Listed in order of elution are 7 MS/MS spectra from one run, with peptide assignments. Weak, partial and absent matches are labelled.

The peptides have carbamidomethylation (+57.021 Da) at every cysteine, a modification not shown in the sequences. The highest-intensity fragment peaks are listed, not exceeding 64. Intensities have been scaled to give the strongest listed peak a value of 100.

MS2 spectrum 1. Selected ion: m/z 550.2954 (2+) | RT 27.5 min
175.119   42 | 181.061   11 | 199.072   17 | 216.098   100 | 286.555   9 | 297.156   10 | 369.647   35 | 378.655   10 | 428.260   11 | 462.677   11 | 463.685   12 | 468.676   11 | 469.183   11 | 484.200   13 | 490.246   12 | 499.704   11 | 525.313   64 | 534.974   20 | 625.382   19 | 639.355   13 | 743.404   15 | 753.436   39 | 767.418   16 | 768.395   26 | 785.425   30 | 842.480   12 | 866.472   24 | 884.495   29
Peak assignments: -
Putative peptide: unidentified

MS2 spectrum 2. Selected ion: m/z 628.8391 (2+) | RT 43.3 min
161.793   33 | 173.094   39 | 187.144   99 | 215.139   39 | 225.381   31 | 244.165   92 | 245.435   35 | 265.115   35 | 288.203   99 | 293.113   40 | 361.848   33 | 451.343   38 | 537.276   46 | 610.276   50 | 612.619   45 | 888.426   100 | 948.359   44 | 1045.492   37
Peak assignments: -
Putative peptide: unknown

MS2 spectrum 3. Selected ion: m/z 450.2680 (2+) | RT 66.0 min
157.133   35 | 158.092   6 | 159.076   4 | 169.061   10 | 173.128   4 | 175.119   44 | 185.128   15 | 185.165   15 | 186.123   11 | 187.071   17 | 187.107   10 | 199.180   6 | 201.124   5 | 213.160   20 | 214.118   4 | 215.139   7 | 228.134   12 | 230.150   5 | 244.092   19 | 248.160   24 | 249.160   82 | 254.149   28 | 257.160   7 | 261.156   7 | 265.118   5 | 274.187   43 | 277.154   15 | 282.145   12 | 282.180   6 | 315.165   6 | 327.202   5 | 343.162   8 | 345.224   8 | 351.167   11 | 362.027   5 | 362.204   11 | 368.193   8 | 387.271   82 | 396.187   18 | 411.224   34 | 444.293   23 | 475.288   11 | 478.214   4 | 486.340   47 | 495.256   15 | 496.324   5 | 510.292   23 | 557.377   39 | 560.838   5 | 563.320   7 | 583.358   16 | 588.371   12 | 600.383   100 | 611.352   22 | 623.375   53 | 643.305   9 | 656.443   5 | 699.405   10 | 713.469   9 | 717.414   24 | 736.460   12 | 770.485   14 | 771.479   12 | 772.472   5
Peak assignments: y1-NH3 = 158.092; a2 = 159.076; b2-H2O = 169.061; y1 = 175.119; b2 = 187.071; y2-NH3 = 257.160; y2 = 274.187; b3-H2O = 282.145; internal INV = 327.202; y3 = 387.271; b4-H2O = 396.187; y4 = 486.340; b5-H2O = 495.256; y5-NH3 = 583.358; y5 = 600.383; y6 = 713.469; y7 = 770.485
Putative peptide: EGINVIVR 0.99
Calculated mass: 898.5236 Da

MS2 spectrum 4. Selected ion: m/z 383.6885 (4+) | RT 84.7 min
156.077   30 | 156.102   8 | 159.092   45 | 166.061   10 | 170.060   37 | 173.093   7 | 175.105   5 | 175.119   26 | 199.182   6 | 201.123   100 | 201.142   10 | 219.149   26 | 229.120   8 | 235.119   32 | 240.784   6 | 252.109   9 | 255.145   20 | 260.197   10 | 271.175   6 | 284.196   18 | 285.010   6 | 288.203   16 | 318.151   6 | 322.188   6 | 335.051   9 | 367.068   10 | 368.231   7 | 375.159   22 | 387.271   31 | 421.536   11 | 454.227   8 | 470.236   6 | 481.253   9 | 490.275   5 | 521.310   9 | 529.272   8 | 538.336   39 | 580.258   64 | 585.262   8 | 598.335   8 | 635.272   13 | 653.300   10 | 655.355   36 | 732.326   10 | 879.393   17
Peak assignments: b2 = 173.093; y10+++ = 421.536; y4 = 470.236; y5 = 585.262; y6 = 732.326; y7 = 879.393
Putative peptide: ATPHFVFFDHEGK 0.85
Calculated mass: 1530.7256 Da

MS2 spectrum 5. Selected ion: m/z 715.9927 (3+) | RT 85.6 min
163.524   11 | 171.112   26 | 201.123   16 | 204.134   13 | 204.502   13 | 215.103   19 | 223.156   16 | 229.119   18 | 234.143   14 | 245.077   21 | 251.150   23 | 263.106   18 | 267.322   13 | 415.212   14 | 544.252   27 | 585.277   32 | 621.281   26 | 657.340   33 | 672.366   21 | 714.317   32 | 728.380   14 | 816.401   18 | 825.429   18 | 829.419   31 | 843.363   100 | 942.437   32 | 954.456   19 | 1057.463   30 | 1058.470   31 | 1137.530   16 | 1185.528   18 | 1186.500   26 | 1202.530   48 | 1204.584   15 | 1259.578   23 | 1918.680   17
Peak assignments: -
Putative peptide: unknown

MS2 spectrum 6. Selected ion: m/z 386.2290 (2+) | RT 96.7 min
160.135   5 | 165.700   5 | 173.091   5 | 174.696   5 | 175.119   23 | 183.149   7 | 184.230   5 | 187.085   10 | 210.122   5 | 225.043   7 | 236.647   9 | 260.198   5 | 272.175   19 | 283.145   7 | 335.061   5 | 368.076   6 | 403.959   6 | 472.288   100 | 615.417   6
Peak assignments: -
Putative peptide: no confident match

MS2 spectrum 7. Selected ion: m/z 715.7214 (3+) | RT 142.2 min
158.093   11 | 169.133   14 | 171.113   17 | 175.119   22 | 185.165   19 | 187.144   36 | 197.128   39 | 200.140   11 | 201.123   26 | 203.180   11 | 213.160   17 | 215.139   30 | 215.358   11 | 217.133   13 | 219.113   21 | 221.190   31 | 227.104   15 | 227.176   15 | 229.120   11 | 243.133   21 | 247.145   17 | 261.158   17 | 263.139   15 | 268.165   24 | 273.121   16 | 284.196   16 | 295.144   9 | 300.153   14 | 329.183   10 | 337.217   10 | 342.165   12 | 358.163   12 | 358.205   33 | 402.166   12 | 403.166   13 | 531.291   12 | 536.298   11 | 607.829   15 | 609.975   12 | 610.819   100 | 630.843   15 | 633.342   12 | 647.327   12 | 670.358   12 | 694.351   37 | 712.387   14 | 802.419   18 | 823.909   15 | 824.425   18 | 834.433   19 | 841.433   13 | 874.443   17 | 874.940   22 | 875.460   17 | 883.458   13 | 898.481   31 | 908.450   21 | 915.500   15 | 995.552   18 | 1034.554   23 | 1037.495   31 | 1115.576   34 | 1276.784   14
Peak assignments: y1-NH3 = 158.093; b2 = 171.113; y1 = 175.119; y4 = 531.291; y5 = 694.351; b7 = 712.387; y7 = 908.450; y8 = 1037.495
Putative peptide: LGAELDILAVLEDVYNLER 0.90
Calculated mass: 2144.1365 Da

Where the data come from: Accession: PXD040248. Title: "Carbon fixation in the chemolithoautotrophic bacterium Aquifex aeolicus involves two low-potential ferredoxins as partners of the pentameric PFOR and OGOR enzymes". Organism: Aquifex aeolicus. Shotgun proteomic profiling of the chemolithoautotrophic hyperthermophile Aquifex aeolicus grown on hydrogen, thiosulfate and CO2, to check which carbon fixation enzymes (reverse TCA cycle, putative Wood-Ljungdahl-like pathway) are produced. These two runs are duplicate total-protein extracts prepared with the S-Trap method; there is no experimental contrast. The enzyme used for digestion was trypsin. Fragmentation: HCD; instrument: Q Exactive.